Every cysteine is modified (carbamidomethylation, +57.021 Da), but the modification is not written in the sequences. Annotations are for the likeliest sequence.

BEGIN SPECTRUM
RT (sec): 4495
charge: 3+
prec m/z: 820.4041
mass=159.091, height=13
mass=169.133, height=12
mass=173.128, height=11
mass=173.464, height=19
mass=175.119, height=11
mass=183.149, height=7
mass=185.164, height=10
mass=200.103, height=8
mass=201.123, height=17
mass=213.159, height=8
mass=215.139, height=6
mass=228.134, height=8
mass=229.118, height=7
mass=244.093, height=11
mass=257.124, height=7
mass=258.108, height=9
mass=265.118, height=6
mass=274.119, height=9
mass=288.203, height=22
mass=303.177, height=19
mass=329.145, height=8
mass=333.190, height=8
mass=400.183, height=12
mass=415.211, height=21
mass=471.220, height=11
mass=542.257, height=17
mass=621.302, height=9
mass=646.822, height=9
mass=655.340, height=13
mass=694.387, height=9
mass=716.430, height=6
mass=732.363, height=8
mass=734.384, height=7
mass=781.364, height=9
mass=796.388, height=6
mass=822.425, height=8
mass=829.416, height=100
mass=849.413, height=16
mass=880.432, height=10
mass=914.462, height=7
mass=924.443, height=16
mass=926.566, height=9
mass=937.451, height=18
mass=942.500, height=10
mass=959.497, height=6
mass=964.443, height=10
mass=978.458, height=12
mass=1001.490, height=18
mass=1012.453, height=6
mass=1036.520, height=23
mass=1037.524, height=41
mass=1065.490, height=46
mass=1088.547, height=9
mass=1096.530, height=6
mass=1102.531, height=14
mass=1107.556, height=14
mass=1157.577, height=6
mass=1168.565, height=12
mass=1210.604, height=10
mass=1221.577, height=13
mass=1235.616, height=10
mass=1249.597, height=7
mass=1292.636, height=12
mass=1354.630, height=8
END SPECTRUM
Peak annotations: 175.119 is y(1) +R, 303.177 is y(2) +Q, 732.363 is y(7), 829.416 is y(8) +P, 415.211 is y(8)^2+, 942.500 is y(9) +I, 1102.531 is y(10) +C, 1249.597 is y(11) +F, 258.108 is b(3) +AAD, 329.145 is b(4) +A, 400.183 is b(5) +A, 471.220 is b(6) +A, 542.257 is b(7) +A, 655.340 is b(8) +I, 1210.604 is b(14), 244.093 is GEG internal
Rank 1: AADAAAAIGEGLQAFCIPGSVADQR
Estimated confidence: firm, 99%
Mods: only the fixed ones | Share of listed intensity explained: 33% | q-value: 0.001 | Neutral mass: 2458.190 Da | Peptide ends: one end was not made by the enzyme | Residues the ladder does not order: A1-D3, G9-A14, G19-D23

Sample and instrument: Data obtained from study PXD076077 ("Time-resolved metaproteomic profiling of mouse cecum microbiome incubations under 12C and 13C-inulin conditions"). Cleaved with trypsin. Spectra were acquired by HCD fragmentation; the instrument was Orbitrap Fusion.